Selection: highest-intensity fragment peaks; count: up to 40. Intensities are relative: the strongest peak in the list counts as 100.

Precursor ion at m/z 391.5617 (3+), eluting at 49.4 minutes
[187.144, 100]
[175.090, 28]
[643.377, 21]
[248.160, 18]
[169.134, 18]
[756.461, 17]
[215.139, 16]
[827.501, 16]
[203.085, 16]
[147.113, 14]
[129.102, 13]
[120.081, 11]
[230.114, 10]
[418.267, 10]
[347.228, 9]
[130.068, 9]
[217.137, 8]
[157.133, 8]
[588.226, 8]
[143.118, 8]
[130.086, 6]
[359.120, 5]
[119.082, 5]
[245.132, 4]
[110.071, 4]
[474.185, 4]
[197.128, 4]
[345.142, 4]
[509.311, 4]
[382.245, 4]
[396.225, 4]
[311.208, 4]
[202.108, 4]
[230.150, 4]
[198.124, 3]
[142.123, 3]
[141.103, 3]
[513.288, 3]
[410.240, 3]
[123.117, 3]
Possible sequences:
* TLMALGS[Dehydrated]VAVTK	0.85
* none of these	0.15
Modifications: dehydration on S7 | Monoisotopic mass: 1171.6635 Da | Mass error: -0.2 ppm | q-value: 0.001 | Measured neutral mass: 1171.663 Da | Residues whose order the peaks leave open: T1-L2, G6-V8
Peak assignments: 129.102 is y1-H2O, 130.086 is y1-NH3, 147.113 is y1, 175.090 is internal MA-CO, 187.144 is a2, 197.128 is b2-H2O, 203.085 is internal MA, 215.139 is b2, 217.137 is internal LM-CO, 230.150 is y2-H2O, 245.132 is internal LM, 248.160 is y2, 347.228 is y3, 418.267 is y4, 643.377 is y7, 756.461 is y8, 827.501 is y9

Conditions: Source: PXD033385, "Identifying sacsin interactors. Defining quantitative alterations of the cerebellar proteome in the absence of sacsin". Species in the dataset: Homo sapiens and Mus musculus. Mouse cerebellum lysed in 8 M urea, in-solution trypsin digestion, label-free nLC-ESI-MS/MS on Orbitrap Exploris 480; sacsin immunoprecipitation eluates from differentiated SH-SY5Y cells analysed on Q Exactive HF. Conditions of this sample: strain: C57BL/6; material: cerebellum; genotype: Sacs knockout; extract: whole tissue lysate (8 M urea); method: Orbitrap Exploris 480. The peptides come from proteins digested with trypsin. Fragmentation type: HCD.